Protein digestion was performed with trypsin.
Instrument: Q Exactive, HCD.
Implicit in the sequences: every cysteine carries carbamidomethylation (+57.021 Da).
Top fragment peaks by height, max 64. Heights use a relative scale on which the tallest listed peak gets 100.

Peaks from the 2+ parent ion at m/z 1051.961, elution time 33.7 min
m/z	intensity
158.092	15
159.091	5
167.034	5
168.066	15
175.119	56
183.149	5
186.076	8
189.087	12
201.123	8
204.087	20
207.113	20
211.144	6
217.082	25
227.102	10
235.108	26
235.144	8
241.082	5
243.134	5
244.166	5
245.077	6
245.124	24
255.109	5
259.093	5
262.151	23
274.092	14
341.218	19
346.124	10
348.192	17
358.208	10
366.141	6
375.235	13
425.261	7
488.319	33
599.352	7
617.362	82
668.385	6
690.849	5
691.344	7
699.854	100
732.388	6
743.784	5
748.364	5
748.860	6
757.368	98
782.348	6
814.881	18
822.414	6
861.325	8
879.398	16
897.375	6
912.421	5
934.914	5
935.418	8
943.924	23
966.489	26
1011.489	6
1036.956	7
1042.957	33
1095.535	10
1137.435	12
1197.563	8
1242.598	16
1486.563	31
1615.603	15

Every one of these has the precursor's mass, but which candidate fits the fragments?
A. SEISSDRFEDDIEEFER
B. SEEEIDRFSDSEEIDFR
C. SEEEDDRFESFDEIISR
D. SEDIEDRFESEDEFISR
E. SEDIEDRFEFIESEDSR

C; SEEEDDRFESFDEIISR. Per candidate, the matched b and y ions number 4 for A, 6 for B, 21 for C, 5 for D and 4 for E.

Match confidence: very strong, 99%
What each peak is: [(158.09, "y1-NH3"), (175.12, "y1"), (189.09, "a2"), (201.12, "internal-IS"), (207.11, "internal-SF-CO"), (217.08, "b2"), (235.11, "internal-SF"), (241.08, "internal-EE-H2O"), (243.13, "internal-EI"), (245.08, "internal-ED"), (245.12, "y2-NH3"), (259.09, "internal-EE"), (262.15, "y2"), (346.12, "b3"), (358.21, "y3-NH3"), (375.24, "y3"), (488.32, "y4"), (599.35, "y5-H2O"), (617.36, "y5"), (690.85, "y11-H2O^2"), (691.34, "y11-NH3^2"), (699.85, "y11^2"), (732.39, "y6"), (743.78, "b12^2"), (748.36, "y12-H2O^2"), (748.86, "y12-NH3^2"), (757.37, "y12^2"), (814.88, "y13^2"), (861.33, "b7"), (879.40, "y14^2"), (934.91, "y15-H2O^2"), (935.42, "y15-NH3^2"), (943.92, "y15^2"), (966.49, "y8"), (1042.96, "prec-H2O^2"), (1095.54, "y9"), (1137.44, "b9"), (1242.60, "y10"), (1486.56, "b12"), (1615.60, "b13")]